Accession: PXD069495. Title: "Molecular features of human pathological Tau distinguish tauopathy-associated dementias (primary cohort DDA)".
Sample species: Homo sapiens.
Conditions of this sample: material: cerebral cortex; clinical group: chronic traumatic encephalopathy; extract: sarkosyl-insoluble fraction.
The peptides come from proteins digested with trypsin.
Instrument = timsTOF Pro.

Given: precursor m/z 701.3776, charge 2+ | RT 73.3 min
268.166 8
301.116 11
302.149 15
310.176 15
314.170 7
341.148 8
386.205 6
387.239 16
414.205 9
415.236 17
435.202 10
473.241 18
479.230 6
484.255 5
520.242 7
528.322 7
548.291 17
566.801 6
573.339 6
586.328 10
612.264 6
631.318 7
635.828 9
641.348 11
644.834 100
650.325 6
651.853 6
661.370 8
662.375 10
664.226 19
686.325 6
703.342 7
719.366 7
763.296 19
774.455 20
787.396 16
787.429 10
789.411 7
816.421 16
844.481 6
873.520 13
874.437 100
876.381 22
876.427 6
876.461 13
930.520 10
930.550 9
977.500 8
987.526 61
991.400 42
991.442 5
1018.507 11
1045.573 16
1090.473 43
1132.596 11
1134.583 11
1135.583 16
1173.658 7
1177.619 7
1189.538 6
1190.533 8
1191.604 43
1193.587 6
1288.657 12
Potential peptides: {"LPGFLSSNLYYK": "confident, 99%"}
PTMs: none; Monoisotopic mass: 1400.7340 Da; Intensity explained: 48%; Bonds covered: 9 of 11; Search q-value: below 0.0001; Protein match: A-kinase anchor protein 10, mitochondrial (AKAP10, O43572); Residues: 492-503; Cleavage: one end was not made by the enzyme; Residues whose order the peaks leave open: S7-N8, Y11-K12
Fragment annotation:
268.166 8 b3
301.116 11 n/a
302.149 15 internal PGF
310.176 15 y2
314.170 7 n/a
341.148 8 n/a
386.205 6 n/a
387.239 16 a4
414.205 9 n/a
415.236 17 b4
435.202 10 n/a
473.241 18 y3
479.230 6 n/a
484.255 5 n/a
520.242 7 n/a
528.322 7 b5
548.291 17 n/a
566.801 6 n/a
573.339 6 n/a
586.328 10 y4
612.264 6 n/a
631.318 7 n/a
635.828 9 y11-H2O^2
641.348 11 n/a
644.834 100 y11^2
650.325 6 n/a
651.853 6 n/a
661.370 8 n/a
662.375 10 n/a
664.226 19 n/a
686.325 6 n/a
703.342 7 n/a
719.366 7 n/a
763.296 19 n/a
774.455 20 n/a
787.396 16 y6
787.429 10 n/a
789.411 7 n/a
816.421 16 b8
844.481 6 n/a
873.520 13 n/a
874.437 100 y7
876.381 22 n/a
876.427 6 n/a
876.461 13 n/a
930.520 10 n/a
930.550 9 n/a
977.500 8 n/a
987.526 61 y8
991.400 42 n/a
991.442 5 n/a
1018.507 11 n/a
1045.573 16 n/a
1090.473 43 n/a
1132.596 11 n/a
1134.583 11 y9
1135.583 16 n/a
1173.658 7 n/a
1177.619 7 n/a
1189.538 6 n/a
1190.533 8 n/a
1191.604 43 y10
1193.587 6 n/a
1288.657 12 y11